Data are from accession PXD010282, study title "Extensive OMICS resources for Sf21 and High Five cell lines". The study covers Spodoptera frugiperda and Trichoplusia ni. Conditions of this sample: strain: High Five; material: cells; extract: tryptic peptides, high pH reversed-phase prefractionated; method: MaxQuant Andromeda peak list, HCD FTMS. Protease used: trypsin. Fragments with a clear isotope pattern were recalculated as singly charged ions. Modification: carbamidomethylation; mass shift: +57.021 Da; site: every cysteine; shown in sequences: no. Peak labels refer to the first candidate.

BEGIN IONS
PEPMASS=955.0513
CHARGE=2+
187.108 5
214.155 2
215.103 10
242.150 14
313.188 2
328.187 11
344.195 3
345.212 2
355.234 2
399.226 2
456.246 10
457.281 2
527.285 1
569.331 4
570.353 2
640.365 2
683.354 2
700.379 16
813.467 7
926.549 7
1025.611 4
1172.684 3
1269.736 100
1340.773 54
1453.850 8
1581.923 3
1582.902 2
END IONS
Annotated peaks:
700.38	y6+
813.47	y7+
926.55	y8+
1025.61	y9+
1172.68	y10+
1269.74	y11+
1340.77	y12+
1453.85	y13+
1581.92	y14+
215.10	b2+
328.19	b3+
456.25	b4+
569.33	b5+
640.37	b6+
683.35	y6-NH3+
187.11	a2+
214.16	int. IQ-CO
242.15	int. IQ
313.19	int. QIA
344.20	int. PFV
355.23	int. IQI
457.28	int. PFVL
Plausible peptides: {"DVIQIAPFVLLPSPFPR": 0.99}
Mods: none; Molecular formula: C93H145N21O22; Calculated monoisotopic mass: 1908.0873 Da; Matched intensity: 97%; Bond coverage: 10 of 16; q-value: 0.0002; Observed mass: 1908.088 Da